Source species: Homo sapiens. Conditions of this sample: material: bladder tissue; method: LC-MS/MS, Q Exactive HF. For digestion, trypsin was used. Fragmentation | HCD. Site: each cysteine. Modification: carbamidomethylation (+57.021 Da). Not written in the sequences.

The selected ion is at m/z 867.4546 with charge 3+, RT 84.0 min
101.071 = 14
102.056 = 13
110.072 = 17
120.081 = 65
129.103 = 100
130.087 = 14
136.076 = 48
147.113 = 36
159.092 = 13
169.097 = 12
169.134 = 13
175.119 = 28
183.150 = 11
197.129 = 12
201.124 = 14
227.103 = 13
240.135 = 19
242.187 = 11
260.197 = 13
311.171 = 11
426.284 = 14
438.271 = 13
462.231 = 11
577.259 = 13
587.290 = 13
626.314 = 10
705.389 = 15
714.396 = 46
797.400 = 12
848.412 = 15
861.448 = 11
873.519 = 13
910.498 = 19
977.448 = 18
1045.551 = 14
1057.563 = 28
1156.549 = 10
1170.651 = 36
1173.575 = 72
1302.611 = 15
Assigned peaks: 102.06 (imm E), 120.08 (imm F), 129.10 (a1), 130.09 (y1-NH3), 147.11 (y1), 169.13 (PV-CO internal), 197.13 (PV internal), 227.10 (EP internal), 242.19 (a2), 426.28 (b3), 462.23 (y4), 577.26 (y5), 587.29 (y11++), 705.39 (b12-H2O++), 714.40 (b12++), 848.41 (y8), 861.45 (parent-H2O+++), 910.50 (b8), 977.45 (y9), 1057.56 (b9), 1156.55 (y11-NH3), 1170.65 (b10), 1173.58 (y11), 1302.61 (y12)
Peptide call: [Carbamyl]-ILRPGGCLFLKEPVETAVDNNSK (prob. 0.99)
Modifications: carbamylation on the N-terminus
Formula: C113H186N32O36S
Mass error: -0.3 ppm
Explained intensity: 70%
Cleavages seen: 11 of 22
Organism: Homo sapiens
Precursor neutral mass: 2599.342 Da